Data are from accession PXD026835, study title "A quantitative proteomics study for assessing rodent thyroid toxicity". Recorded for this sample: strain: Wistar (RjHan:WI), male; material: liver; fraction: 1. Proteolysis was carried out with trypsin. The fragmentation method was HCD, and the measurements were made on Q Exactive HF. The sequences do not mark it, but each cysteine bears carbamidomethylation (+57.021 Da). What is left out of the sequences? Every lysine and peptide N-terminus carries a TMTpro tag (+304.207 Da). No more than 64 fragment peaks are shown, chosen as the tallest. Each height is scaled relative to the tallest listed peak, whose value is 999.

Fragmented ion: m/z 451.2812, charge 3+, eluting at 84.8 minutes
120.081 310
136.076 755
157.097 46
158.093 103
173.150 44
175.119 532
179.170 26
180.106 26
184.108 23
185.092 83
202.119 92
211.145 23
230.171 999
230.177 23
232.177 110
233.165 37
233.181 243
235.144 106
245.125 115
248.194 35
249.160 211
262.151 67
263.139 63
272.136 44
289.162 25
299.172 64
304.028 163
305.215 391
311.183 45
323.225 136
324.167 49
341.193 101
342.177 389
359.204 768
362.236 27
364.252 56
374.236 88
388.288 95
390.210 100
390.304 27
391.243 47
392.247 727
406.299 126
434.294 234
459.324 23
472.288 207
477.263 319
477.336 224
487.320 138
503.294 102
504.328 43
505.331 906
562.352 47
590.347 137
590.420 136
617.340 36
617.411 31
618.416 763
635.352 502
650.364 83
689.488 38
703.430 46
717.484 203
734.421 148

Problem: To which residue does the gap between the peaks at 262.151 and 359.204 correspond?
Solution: The difference is 97.053, which corresponds to proline (P), residue mass 97.053.

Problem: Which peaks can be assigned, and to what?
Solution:
175.119	y1 +R
262.151	y2 +S
359.204	y3 +P
180.106	y3²⁺
472.288	y4 +I
635.352	y5 +Y
734.421	y6 +V
392.247	b1 +S
505.331	b2 +L
618.416	b3 +L
717.484	b4 +V
158.093	y1-NH3
245.125	y2-NH3
341.193	y3-H2O
342.177	y3-NH3
617.340	y5-H2O
487.320	b2-H2O
364.252	a1
477.336	a2
590.420	a3
689.488	a4
157.097	int(PS-CO)
185.092	int(PS)
211.145	int(IP)
235.144	int(VY-CO)
263.139	int(VY)
136.076	imm Y
305.215	intact tag

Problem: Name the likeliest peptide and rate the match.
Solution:
1) SLLVYIPSR 0.99